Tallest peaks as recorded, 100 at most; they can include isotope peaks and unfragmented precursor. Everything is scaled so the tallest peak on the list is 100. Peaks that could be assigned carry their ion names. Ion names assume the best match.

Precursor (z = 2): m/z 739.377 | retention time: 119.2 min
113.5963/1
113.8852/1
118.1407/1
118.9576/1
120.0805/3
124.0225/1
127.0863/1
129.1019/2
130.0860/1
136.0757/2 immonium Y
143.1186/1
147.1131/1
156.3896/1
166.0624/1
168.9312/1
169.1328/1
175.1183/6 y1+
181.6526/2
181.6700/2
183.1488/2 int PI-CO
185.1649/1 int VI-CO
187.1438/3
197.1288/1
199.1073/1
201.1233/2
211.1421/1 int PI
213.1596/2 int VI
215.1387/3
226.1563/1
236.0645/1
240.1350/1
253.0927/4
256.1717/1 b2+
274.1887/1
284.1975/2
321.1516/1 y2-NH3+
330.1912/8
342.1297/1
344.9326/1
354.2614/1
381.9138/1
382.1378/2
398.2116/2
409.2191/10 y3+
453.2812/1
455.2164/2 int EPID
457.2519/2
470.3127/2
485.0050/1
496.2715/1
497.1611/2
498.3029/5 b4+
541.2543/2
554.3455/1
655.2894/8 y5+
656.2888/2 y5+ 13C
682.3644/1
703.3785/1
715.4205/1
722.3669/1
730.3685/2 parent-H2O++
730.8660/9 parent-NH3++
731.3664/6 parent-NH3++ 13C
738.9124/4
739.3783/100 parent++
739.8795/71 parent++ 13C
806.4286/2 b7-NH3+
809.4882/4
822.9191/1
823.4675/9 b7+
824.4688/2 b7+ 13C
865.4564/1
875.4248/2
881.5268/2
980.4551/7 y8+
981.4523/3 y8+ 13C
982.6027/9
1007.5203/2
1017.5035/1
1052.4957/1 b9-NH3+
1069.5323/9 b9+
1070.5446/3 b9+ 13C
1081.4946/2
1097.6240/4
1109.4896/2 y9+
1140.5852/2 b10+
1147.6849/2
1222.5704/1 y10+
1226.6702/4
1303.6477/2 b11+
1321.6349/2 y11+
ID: RVIEPIDMDAYR
Chance of being right: 99%
Other candidates: none
Chemical formula: C64H104N18O20S | Theoretical neutral mass: 1476.7395 Da | Share of listed intensity explained: 71% | Bond coverage: 8 of 11 | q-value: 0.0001 | Protein match: Malate synthase G (glcB, P9WK17) | Order taken from the database: P5-D7, M8-D9

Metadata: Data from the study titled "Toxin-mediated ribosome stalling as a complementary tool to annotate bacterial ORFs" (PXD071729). The sample was obtained from Mycobacterium tuberculosis H37Rv. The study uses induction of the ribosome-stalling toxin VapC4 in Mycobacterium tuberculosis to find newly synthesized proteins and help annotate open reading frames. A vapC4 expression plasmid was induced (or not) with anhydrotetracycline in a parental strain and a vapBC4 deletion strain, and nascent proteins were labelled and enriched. Enzymatic digestion was performed using trypsin. Analysis was carried out on Orbitrap Eclipse.